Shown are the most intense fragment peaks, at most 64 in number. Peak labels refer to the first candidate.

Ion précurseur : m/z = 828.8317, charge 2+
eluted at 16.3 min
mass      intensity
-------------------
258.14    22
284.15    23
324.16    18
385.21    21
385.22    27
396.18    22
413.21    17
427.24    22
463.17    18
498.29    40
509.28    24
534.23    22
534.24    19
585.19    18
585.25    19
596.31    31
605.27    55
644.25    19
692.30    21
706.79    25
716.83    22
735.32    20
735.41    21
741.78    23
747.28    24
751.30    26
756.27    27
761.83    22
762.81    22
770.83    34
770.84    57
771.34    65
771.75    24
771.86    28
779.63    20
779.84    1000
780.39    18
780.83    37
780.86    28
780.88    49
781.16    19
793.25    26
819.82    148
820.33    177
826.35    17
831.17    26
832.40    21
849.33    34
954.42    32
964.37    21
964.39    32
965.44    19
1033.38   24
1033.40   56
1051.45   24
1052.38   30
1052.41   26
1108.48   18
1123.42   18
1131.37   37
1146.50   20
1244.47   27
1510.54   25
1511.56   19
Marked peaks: 258.14 y2-18 | 534.24 y4 | 706.79 b12-98^2+ | 747.28 y6-17 | 779.84 parent-98^2+ | 819.82 parent-18^2+ | 820.33 parent-17^2+ | 1123.42 b9 | 1510.54 b12
Suggested sequence: EPEKEIS[+79.9663]DDEEEK 0.60
Measured neutral mass: 1655.649 Da

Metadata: In terms of species, the sample is from Homo sapiens. The sample: strain: HEK293T; material: cell lysate; extract: TiO2 phosphopeptide enrichment. Cleavage enzyme: trypsin.